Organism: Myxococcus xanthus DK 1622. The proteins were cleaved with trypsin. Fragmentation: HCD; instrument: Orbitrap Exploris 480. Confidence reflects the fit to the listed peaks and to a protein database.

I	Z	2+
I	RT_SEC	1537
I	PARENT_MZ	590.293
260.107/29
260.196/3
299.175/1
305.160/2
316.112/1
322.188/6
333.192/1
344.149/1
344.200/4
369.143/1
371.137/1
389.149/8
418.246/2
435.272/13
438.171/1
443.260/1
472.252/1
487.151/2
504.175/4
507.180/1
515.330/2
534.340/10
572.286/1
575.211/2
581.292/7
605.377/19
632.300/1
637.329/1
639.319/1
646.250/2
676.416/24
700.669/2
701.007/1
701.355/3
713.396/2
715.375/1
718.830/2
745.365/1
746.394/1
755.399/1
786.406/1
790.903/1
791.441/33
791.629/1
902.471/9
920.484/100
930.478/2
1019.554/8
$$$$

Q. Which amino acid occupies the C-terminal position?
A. R, that is, arginine.

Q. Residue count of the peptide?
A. Residues: 10.

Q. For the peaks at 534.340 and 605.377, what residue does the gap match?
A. The observed gap, 71.037, agrees with the residue mass of alanine (A), 71.037.

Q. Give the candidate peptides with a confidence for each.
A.
- C(cam)VEDAAVLFR (prob. 99%)

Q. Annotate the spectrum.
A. 322.188 (y2+) | 435.272 (y3+) | 534.340 (y4+) | 605.377 (y5+) | 676.416 (y6+) | 791.441 (y7+) | 920.484 (y8+) | 1019.554 (y9+) | 260.107 (b2+) | 389.149 (b3+) | 504.175 (b4+) | 575.211 (b5+) | 646.250 (b6+) | 305.160 (y2-NH3+) | 418.246 (y3-NH3+) | 902.471 (y8-H2O+) | 371.137 (b3-H2O+) | 581.292 (prec-H2O++) | 316.112 (internal EDA)

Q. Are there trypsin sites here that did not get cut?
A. No site was missed.

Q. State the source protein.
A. histidine kinase (hsfB, Q1D1F8), residues 379 to 388.

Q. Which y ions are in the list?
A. y2, y3, y4, y5, y6, y7, y8 and y9.

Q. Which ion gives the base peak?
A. m/z 920.484 corresponds to y8+, i.e. the last 8 residues (EDAAVLFR), charge 1+.